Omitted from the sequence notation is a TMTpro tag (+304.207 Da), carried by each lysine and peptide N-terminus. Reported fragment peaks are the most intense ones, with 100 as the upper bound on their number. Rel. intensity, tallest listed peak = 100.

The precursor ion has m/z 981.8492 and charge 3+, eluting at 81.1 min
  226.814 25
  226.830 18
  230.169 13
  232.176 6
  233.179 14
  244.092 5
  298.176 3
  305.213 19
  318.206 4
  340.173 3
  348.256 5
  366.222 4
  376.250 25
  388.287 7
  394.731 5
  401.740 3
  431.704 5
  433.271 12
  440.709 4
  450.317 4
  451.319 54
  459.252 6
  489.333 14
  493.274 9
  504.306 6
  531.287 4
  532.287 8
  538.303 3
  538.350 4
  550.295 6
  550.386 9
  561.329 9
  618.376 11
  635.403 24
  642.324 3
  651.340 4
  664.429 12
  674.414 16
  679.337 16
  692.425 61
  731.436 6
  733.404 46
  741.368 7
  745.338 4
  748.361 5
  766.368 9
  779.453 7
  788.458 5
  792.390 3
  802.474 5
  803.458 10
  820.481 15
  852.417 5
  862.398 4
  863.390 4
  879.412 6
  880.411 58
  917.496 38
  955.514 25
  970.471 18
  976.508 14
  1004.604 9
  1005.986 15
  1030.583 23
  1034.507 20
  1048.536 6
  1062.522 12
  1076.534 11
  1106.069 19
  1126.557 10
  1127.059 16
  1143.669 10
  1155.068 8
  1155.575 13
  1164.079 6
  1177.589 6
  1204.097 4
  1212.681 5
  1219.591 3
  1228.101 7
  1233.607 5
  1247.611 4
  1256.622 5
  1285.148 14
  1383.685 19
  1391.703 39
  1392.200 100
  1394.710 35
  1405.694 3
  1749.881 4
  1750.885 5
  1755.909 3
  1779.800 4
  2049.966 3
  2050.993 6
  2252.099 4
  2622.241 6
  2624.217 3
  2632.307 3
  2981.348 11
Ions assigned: y1 at 451.32; y2 at 538.35; y3 at 635.40; y3^2+ at 318.21; y4 at 692.43; y5 at 820.48; y7 at 1004.60; y14^2+ at 955.51; y16^2+ at 1106.07; y18^2+ at 1228.10; b1 at 376.25; b2 at 489.33; b3 at 618.38; b4 at 733.40; b6 at 1034.51; b9^2+ at 741.37; b13^2+ at 970.47; b14^2+ at 1005.99; b15^2+ at 1062.52; b16 at 2252.10; b16^2+ at 1126.56; b17^2+ at 1155.07; y4-H2O at 674.41; y5-H2O at 802.47; y5-NH3 at 803.46; y5-H2O^2+ at 401.74; y18-NH3^2+ at 1219.59; a1 at 348.26; whole tag at 305.21; b16^2+ isotope at 1127.06; b17^2+ isotope at 1155.58
Top hit: AIEDWDQYRESLEALQGPSK (99%)
Calculated monoisotopic mass: 2942.5271 Da | Precursor mass error: -0.5 ppm | Protein match: Malate dehydrogenase (mdh, Q6MM15) | Residues: 298-317 | Species: Bdellovibrio bacteriovorus | Neutral mass: 2942.526 Da | Residues whose order the peaks leave open: W5-D6, Q7-R9, E10-E13

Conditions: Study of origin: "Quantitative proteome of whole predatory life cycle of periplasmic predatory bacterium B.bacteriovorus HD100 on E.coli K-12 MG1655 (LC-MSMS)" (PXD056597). Organism(s): Bdellovibrio bacteriovorus HD100. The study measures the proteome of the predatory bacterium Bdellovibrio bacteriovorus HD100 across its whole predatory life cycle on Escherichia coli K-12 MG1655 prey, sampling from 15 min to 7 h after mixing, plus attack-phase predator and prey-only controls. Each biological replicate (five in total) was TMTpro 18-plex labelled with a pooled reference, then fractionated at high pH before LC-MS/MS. Experimental condition: strain: HD100 and K-12 MG1655; material: cell pellet; genotype: wild type; medium: Ca/HEPES buffer. Proteins were proteolysed with trypsin. Data were collected on Orbitrap Fusion Lumos.